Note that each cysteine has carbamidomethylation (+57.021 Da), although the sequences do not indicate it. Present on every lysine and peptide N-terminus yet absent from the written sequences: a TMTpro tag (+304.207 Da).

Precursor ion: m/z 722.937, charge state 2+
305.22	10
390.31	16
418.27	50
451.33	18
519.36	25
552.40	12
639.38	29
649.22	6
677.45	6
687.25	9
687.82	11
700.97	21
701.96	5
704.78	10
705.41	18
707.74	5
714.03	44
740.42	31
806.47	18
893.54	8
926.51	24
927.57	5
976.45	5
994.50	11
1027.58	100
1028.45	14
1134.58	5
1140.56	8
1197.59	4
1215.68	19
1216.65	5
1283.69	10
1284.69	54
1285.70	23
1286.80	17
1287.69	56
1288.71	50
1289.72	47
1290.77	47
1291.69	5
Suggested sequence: ITWTSTK (prob. 99%)
Chemical formula: C54[13C]14H111N11[15N]4O18
Calculated monoisotopic mass: 1443.8583 Da
Matched intensity: 50%
Bond coverage: 6 of 6
Protein match: Hemoglobin-like protein HbO (KY5_5083, A0A291QEE9)
Position in protein: 57-63
Precursor neutral mass: 1443.859 Da
Residues the ladder does not order: none
Peak identities:
305.22	10 none
390.31	16 a1
418.27	50 b1
451.33	18 y1
519.36	25 b2
552.40	12 y2
639.38	29 y3
649.22	6 none
677.45	6 a3
687.25	9 none
687.82	11 none
700.97	21 none
701.96	5 none
704.78	10 none
705.41	18 b3
707.74	5 none
714.03	44 parent-H2O²⁺
740.42	31 y4
806.47	18 b4
893.54	8 b5
926.51	24 y5
927.57	5 y5 iso1
976.45	5 b6-H2O
994.50	11 b6
1027.58	100 y6
1028.45	14 y6 iso1
1134.58	5 none
1140.56	8 none
1197.59	4 none
1215.68	19 none
1216.65	5 none
1283.69	10 none
1284.69	54 none
1285.70	23 none
1286.80	17 none
1287.69	56 none
1288.71	50 none
1289.72	47 none
1290.77	47 none
1291.69	5 none

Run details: The specimen is from Streptomyces formicae. Recorded for this sample: material: whole-cell biomass; medium: SFM agar; time: 5 days growth. Digestion: trypsin. The measurements used Orbitrap Eclipse as the mass spectrometer and CID for fragmentation. Fragment masses are of low resolution, good to about 0.5 m/z.